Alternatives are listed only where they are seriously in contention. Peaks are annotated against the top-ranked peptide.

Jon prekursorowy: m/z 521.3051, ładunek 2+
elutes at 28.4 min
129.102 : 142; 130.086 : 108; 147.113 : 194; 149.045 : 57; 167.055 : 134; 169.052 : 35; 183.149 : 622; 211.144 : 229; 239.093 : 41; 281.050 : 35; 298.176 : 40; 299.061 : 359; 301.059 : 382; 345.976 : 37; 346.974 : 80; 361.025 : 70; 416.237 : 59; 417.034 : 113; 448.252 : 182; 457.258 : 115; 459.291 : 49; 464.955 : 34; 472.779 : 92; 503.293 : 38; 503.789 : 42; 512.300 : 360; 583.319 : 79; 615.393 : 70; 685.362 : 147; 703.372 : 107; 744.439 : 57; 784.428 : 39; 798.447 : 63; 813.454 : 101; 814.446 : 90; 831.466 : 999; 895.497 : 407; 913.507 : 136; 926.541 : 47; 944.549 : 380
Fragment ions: 147.113 is y1, 459.291 is y4, 615.393 is y5, 744.439 is y6, 831.466 is y7, 416.237 is y7^2+, 944.549 is y8, 472.779 is y8^2+, 211.144 is b2, 298.176 is b3, 583.319 is b5, 895.497 is b8, 448.252 is b8^2+, 129.102 is y1-H2O, 130.086 is y1-NH3, 813.454 is y7-H2O, 814.446 is y7-NH3, 926.541 is y8-H2O, 183.149 is a2, 512.300 is p-H2O^2+
Candidates, best first:
- PLSERPSKK [very high]
PTMs: none
Calculated monoisotopic mass: 1040.5978 Da
Intensity explained: 68%
Cleavages seen: 6 of 8
Source protein: Interferon regulatory factor 2 (IRF2, P14316)
Location: 113-121
Organism: Homo sapiens
Measured neutral mass: 1040.596 Da

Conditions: The analysed material came from Homo sapiens. Fragmentation: HCD.